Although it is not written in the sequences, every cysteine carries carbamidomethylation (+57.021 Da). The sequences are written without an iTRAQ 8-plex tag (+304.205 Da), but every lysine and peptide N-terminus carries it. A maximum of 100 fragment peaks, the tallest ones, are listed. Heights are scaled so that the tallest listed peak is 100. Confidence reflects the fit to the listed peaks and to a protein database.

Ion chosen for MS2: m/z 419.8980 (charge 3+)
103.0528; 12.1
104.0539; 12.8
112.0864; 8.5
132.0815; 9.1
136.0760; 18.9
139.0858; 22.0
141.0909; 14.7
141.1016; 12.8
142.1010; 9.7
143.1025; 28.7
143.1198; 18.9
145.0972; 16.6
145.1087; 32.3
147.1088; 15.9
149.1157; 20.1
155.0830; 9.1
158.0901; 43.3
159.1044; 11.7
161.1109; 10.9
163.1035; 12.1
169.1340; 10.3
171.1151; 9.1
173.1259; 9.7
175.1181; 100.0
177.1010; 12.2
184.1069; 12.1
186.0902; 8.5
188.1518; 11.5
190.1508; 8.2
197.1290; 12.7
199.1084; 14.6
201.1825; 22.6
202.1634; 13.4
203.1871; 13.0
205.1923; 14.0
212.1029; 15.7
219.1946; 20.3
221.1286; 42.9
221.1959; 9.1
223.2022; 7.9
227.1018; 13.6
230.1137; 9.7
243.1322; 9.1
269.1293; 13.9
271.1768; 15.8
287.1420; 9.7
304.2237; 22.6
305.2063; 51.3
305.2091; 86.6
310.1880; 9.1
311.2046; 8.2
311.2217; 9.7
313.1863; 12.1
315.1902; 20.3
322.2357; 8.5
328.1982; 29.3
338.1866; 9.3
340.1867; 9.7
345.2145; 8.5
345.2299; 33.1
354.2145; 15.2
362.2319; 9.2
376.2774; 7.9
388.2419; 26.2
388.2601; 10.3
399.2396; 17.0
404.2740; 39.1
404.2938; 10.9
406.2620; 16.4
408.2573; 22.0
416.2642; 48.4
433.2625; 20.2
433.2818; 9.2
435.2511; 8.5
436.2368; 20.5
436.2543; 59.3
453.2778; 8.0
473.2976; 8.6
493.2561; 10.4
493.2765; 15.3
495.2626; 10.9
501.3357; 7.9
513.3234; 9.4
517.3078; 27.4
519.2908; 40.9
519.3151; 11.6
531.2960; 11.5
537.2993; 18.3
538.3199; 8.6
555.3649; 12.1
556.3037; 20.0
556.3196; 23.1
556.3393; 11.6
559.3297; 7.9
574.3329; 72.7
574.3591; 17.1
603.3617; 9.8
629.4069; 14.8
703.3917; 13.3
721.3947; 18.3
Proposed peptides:
* MTFGTAGLR	0.99
Precursor mass error: -10.5 ppm | Share of listed intensity explained: 34% | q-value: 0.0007 | From protein: Phosphoglucomutase 2 like 1 (PGM2L1, A0ABI7YCV8) | Location: 100-108 | Neutral mass: 1256.672 Da
Fragment annotation: immonium M 104.0539; immonium R-NH3 112.0864; y1-NH3 158.0901; y1 175.1181; internal-GTA-H2O 212.1029; internal-GTA 230.1137; y2-NH3 271.1768; y3-NH3 328.1982; y3 345.2299; y4-NH3 399.2396; a1 408.2573; y4 416.2642; b1 436.2543; y5 517.3078; b2-H2O 519.2908; b2 537.2993; y6-H2O 556.3196; y6 574.3329; y7-H2O 703.3917; y7 721.3947

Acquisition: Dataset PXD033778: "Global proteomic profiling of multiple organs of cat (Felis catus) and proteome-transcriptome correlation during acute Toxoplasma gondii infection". Sample: Felis catus. Experimental condition: time: 7 days post-infection. The digest was prepared with trypsin. These spectra were measured on TripleTOF 5600.